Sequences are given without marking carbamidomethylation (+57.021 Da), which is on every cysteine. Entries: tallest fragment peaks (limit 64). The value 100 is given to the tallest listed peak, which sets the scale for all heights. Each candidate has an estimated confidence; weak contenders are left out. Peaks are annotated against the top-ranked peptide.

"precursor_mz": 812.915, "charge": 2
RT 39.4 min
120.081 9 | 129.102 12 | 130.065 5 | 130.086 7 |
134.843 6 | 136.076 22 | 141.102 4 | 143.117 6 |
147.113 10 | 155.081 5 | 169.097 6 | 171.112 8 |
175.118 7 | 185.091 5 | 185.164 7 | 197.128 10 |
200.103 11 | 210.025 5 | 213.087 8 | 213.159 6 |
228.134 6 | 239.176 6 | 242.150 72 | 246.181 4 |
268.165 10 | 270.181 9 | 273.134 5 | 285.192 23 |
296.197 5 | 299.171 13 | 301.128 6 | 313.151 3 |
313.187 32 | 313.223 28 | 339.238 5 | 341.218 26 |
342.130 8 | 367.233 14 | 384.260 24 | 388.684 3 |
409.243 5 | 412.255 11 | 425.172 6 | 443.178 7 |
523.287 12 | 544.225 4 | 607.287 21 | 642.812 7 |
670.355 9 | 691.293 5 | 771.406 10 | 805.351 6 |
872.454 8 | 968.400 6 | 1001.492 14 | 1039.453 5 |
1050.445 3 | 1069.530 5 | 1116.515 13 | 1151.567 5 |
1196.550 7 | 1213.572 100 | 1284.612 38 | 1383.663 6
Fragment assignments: no ion series assigned
Leading candidate: unidentified

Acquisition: Digest: trypsin. The fragmentation method was HCD.